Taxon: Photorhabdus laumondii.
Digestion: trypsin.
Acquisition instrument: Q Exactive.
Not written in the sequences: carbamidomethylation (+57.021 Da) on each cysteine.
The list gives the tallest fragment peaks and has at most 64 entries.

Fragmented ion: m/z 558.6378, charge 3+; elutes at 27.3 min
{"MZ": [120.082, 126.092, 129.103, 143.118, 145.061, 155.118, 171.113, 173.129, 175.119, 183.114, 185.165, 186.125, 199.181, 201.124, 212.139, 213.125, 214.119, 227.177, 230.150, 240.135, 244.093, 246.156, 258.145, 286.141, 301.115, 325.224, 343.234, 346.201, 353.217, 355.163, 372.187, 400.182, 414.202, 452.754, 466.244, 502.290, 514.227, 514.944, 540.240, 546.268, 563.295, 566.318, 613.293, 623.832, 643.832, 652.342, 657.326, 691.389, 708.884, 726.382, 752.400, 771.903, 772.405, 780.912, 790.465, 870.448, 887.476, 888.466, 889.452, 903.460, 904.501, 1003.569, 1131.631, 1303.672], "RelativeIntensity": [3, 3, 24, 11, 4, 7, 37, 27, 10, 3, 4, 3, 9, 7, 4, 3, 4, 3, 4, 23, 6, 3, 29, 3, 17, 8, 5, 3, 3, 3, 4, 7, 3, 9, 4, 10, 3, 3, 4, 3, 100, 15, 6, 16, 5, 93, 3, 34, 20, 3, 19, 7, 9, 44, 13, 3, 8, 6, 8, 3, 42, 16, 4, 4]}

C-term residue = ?
Arginine (R).

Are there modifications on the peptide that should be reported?
No, nothing to report.

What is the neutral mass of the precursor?
That works out to 1672.892 Da: (m/z − 1.00728) × 3.

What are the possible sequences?
LGSLGDQVNVKPGYAR
Match probability: 99%

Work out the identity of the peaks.
143.118 [a2] | 145.061 [int(GS)] | 171.113 [b2] | 173.129 [int(SL-CO)] | 175.119 [y1] | 183.114 [int(SL-H2O)] | 186.125 [int(VN-CO)] | 201.124 [int(SL)] | 214.119 [int(VN)] | 230.150 [a3] | 240.135 [b3-H2O] | 244.093 [int(DQ)] | 246.156 [y2] | 258.145 [b3] | 286.141 [int(LGD)] | 301.115 [int(GDQ)] | 325.224 [int(VKP)] | 346.201 [y6^2] | 353.217 [b4-H2O] | 400.182 [int(GDQV)] | 414.202 [int(LGDQ)] | 452.754 [y8^2] | 466.244 [y4] | 502.290 [y9^2] | 546.268 [y5-NH3] | 563.295 [y5] | 566.318 [y10^2] | 623.832 [y11^2] | 643.832 [y12-NH3^2] | 652.342 [y12^2] | 691.389 [y6] | 708.884 [y13^2] | 752.400 [y14^2] | 771.903 [y15-H2O^2] | 772.405 [y15-NH3^2] | 780.912 [y15^2] | 790.465 [y7] | 887.476 [y8-NH3] | 888.466 [y8-NH3 iso1] | 904.501 [y8] | 1003.569 [y9] | 1131.631 [y10] | 1303.672 [y12]

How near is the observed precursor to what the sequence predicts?
Using the theoretical m/z of 558.6372, one obtains an error of +1.1 ppm.